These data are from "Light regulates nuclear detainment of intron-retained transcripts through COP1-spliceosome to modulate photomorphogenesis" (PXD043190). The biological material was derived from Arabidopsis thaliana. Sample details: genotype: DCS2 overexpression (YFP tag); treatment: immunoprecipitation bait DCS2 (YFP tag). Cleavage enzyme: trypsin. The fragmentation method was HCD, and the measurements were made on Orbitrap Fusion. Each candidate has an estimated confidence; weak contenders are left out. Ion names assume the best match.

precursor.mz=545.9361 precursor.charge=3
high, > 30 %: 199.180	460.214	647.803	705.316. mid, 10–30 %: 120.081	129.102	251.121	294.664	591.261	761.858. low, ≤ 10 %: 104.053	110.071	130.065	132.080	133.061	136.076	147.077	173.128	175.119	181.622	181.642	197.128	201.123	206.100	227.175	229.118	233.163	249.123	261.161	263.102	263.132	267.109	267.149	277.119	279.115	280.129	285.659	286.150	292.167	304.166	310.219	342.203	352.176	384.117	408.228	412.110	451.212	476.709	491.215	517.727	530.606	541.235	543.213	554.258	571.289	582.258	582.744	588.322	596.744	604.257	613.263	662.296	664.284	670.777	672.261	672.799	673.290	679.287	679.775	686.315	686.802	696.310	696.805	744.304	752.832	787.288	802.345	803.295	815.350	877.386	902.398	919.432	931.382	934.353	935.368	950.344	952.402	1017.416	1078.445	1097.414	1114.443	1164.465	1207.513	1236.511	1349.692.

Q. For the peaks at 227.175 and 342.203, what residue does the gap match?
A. The separation is 115.028, consistent with aspartate (D) at residue mass 115.027.

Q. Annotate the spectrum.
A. y1 +R = 175.119; y4 +QRE = 588.322; y4^2+ = 294.664; y5^2+ +D = 352.176; y7 +SE = 919.432; y7^2+ = 460.214; y8^2+ +D = 517.727; y9^2+ +F = 591.261; y10^2+ +L = 647.803; y11^2+ +D = 705.316; y12^2+ +L = 761.858; b2 +LL = 227.175; b3 +D = 342.203; y2-H2O = 286.150; y4-NH3 = 571.289; y4-H2O^2+ = 285.659; y5-NH3 = 686.315; y7-NH3 = 902.398; y7-H2O^2+ = 451.212; y8-NH3 = 1017.416; y9-H2O^2+ = 582.258; y9-NH3^2+ = 582.744; y11-H2O^2+ = 696.310; y11-NH3^2+ = 696.805; a2 = 199.180; LD-CO internal = 201.123; LD internal = 229.118; LF-CO internal = 233.163; LF internal = 261.161; FD internal = 263.102; DLFD internal = 491.215; F immonium = 120.081

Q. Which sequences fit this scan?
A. LLDLFDSEDQRER
Conf.: 0.99

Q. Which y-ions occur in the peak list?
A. y1, y4, y5, y7, y8, y9, y10, y11 and y12.

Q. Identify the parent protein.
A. Serine/threonine protein phosphatase 2A 59 kDa regulatory subunit B' zeta isoform (B'ZETA, Q9LVE2), residues 244 to 256 (not unique: other genes encoding it, 4).

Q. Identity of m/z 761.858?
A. The annotation at m/z 761.858 is y12^2+, which stands for the last 12 residues (LDLFDSEDQRER), charge 2+.

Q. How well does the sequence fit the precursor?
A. By calculation the m/z is 545.9373, which means an error of -2.2 ppm.